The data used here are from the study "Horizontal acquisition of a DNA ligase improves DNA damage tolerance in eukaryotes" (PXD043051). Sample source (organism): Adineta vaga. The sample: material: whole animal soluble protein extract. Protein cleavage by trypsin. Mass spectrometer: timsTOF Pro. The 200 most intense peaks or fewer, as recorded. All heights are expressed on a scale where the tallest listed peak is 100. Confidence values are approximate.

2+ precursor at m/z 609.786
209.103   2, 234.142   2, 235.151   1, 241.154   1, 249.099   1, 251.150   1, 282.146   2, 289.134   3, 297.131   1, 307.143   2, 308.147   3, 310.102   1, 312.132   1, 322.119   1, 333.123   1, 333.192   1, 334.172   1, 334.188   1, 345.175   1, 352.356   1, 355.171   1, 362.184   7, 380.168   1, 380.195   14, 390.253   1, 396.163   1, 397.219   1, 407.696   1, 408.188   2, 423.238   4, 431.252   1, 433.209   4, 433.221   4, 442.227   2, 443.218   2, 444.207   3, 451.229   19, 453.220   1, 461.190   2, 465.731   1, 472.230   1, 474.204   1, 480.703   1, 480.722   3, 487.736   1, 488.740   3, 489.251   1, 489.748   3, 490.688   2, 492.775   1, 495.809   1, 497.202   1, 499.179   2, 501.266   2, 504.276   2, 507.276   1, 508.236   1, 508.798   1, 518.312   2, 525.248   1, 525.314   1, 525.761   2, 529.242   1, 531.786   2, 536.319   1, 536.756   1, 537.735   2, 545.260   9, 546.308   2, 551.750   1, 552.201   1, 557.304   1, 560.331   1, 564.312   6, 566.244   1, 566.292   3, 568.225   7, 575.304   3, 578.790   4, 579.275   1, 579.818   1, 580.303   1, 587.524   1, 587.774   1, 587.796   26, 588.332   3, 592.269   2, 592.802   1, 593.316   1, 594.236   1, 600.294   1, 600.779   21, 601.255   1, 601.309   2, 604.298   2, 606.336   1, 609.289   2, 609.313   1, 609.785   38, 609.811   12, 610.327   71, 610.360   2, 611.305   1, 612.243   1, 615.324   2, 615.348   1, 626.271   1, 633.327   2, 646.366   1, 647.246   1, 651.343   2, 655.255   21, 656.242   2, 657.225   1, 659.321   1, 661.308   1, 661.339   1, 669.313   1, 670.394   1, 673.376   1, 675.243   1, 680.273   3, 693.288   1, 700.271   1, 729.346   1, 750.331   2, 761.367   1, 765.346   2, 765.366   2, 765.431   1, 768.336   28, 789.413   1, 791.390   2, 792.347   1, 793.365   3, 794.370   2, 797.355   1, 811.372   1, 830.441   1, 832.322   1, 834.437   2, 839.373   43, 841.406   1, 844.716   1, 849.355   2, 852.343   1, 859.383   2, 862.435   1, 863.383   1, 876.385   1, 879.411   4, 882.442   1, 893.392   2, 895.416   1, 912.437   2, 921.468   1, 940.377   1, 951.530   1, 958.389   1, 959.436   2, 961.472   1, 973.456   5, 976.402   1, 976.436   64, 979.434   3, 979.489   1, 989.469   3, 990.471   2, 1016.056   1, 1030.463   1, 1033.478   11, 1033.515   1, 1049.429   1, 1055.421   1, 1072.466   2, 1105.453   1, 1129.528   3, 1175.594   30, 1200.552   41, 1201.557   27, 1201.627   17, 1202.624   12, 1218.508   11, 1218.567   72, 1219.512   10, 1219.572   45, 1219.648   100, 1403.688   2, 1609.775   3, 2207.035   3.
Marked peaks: y2 (307.143), y3 (408.188), y4 (568.225), y5 (655.255), y6 (768.336), y7 (839.373), y8 (976.436), y9^2 (545.260), b3 (380.195), b4 (451.229), b5 (564.312), b6 (651.343), b7 (811.372), b8 (912.437), b9 (1072.466), y2-18 (289.134), y6-18 (750.331), y9-17^2 (536.756), b3-18 (362.184), b4-18 (433.221), b5-18 (546.308), b6-18 (633.327), b7-18 (793.365), a5 (536.319), precursor-18^2 (600.779), precursor^2 (609.785), precursor (1218.567), b7-18 isotope (794.370), precursor isotope (1219.572)
ID: EIHALSC[Carbamidomethyl]TC[Carbamidomethyl]K (99%)
PTMs: carbamidomethylation on C7 and carbamidomethylation on C9
Molecular formula: C49H83N15O17S2
Theoretical neutral mass: 1217.5533 Da
Share of listed intensity explained: 41%
Cleavages seen: 9 of 9
Precursor neutral mass: 1217.557 Da